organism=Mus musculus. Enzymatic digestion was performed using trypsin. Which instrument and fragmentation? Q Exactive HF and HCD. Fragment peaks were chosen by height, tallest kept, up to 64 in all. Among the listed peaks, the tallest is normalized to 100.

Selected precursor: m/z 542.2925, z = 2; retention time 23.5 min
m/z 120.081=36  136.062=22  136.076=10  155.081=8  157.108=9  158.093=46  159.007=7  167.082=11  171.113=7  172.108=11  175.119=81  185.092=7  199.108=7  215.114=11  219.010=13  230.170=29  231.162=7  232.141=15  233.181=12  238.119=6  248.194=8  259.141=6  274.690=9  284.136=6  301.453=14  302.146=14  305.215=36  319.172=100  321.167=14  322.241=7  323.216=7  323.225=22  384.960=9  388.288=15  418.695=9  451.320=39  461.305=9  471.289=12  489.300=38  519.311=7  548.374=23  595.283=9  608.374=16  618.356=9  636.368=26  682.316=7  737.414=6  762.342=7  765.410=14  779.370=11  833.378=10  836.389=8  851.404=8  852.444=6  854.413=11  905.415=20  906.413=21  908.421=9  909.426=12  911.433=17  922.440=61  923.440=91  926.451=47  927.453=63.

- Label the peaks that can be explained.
  - immonium F, 120.081
- y1-H2O+, 157.108
- y1-NH3+, 158.093
- y1+, 175.119
- y2-NH3+, 215.114
- y2+, 232.141
- y3-NH3+, 302.146
- whole tag, 305.215
- y3+, 319.172
- a2+, 461.305
- b2-H2O+, 471.289
- b2+, 489.300
- y5+, 595.283
- a3+, 608.374
- b3-H2O+, 618.356
- b3+, 636.368
- y6+, 682.316
- a4+, 737.414
- b4+, 765.410
- b5+, 852.444

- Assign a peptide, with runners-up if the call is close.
  (+304.21)-PSFESGR (prob. 99%)

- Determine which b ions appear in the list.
  b2, b3, b4 and b5.

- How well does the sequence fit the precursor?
  +2.2 ppm, based on a calculated m/z of 542.2913.